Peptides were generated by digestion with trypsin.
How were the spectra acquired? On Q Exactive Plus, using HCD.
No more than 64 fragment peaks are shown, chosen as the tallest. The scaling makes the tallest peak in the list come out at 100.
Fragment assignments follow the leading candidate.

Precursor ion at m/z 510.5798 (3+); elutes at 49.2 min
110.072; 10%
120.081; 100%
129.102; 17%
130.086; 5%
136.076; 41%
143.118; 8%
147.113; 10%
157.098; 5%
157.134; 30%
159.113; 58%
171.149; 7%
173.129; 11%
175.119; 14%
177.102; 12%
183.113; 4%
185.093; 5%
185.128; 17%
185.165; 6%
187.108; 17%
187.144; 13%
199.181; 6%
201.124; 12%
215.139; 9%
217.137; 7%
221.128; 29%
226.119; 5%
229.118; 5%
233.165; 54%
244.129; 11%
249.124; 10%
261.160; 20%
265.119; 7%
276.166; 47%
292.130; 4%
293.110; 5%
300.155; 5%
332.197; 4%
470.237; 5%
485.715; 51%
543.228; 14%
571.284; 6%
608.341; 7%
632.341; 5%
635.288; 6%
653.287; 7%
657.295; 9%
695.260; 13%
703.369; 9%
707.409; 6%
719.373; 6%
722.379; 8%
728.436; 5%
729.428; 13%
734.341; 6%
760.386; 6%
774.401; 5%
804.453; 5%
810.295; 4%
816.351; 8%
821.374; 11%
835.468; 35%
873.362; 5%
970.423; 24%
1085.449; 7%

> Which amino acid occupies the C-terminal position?
R, arginine.

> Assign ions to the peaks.
* 175.119 = y1 +R
* 276.166 = y2 +T
* 657.295 = y5 +HED
* 873.362 = y7 +SE
* 970.423 = y8 +P
* 485.715 = y8 2+
* 1085.449 = y9 +D
* 543.228 = y9 2+
* 635.288 = y11 2+ +AI
* 261.160 = b2 +FL
* 332.197 = b3 +A
* 233.165 = a2
* 300.155 = int AID
* 695.260 = int PSEHED
* 110.072 = imm. H
* 120.081 = imm. F

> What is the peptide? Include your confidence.
FLAIDPSEHEDTR
Assignment confidence: confident, 99%

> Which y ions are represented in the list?
y1, y2, y5, y7, y8, y9 and y11.